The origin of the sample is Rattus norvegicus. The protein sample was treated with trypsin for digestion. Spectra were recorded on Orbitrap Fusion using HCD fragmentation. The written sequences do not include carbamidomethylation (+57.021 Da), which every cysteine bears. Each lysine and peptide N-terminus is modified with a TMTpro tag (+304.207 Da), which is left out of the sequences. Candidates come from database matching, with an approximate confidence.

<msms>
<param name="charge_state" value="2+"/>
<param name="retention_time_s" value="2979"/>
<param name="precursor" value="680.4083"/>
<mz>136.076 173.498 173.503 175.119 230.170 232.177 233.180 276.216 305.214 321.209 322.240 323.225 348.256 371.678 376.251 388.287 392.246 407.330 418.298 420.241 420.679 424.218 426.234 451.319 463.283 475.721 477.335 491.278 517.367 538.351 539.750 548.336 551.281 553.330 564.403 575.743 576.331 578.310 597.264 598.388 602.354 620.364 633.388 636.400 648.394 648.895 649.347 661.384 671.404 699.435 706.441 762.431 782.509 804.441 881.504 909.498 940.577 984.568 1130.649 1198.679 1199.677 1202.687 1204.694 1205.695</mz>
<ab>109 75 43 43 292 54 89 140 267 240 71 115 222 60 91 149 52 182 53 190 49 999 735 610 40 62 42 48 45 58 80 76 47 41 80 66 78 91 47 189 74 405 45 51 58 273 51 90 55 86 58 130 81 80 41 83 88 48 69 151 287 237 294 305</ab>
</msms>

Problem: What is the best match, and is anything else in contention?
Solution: ASDALFK (firm)

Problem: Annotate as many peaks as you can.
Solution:
451.319,y1
598.388,y2
782.509,y4
984.568,y6
376.251,b1
463.283,b2
578.310,b3
649.347,b4
762.431,b5
909.498,b6
348.256,a1
881.504,a6
671.404,parent-H2O^2+
305.214,whole tag

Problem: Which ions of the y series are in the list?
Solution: y1, y2, y4 and y6.

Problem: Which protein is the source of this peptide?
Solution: B-cell receptor-associated protein (Bcap29, Q5XIU4), residues 194 to 200.

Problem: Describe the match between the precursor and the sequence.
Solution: That is an error of -2.5 ppm, since the calculated m/z is 680.4100.

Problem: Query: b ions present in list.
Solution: b1, b2, b3, b4, b5 and b6.